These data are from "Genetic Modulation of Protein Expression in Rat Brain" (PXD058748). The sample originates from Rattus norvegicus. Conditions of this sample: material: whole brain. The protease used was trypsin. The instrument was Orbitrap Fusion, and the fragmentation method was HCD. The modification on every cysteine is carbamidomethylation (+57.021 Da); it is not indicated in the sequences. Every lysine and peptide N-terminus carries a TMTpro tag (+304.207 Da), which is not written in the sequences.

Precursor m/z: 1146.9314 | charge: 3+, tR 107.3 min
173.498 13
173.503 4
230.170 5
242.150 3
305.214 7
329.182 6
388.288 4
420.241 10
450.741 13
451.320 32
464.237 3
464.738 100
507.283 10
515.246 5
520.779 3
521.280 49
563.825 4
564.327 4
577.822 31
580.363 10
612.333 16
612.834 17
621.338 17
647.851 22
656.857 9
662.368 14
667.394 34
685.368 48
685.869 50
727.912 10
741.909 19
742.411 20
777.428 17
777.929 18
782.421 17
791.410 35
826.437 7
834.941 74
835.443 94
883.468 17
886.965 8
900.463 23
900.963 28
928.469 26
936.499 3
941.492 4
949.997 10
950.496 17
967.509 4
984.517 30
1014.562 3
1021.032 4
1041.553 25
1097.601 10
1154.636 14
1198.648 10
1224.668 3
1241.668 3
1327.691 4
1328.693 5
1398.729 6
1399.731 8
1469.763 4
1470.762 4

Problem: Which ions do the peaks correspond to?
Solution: 242.150 = internal-AGL, 305.214 = tag ion, 329.182 = internal-ISAG, 420.241 = b1, 451.320 = y1, 464.738 = b5²⁺, 521.280 = b6²⁺, 577.822 = b7²⁺, 580.363 = y2, 612.333 = b8-H2O²⁺, 612.834 = b8-H2O²⁺ M+1, 621.338 = b8²⁺, 647.851 = b9-H2O²⁺, 656.857 = b9²⁺, 662.368 = b3, 667.394 = y3, 685.368 = b10²⁺, 685.869 = b10²⁺ M+1, 741.909 = b11²⁺, 742.411 = b11²⁺ M+1, 777.428 = b12²⁺, 777.929 = b12²⁺ M+1, 782.421 = y4, 791.410 = b4, 834.941 = b13²⁺, 835.443 = b13²⁺ M+1, 883.468 = y5, 900.463 = b14²⁺, 900.963 = b14²⁺ M+1, 928.469 = b5, 949.997 = b15²⁺, 950.496 = b15²⁺ M+1, 984.517 = y6, 1021.032 = b17²⁺, 1041.553 = b6, 1097.601 = y7, 1154.636 = b7, 1198.648 = y8, 1241.668 = b8, 1327.691 = y9, 1328.693 = y9 M+1, 1398.729 = y10, 1399.731 = y10 M+1, 1469.763 = y11, 1470.762 = y11 M+1

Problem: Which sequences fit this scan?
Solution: DLEEHIISAGLADMVAAAETITTDSEK
Reliability: 0.99
Runners-up: n/a

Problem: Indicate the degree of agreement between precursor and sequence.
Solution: The m/z should be 1146.9317 in theory, so the error is -0.3 ppm.

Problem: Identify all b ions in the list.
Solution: b1, b3, b4, b5, b6, b7, b8, b9, b10, b11, b12, b13, b14, b15 and b17.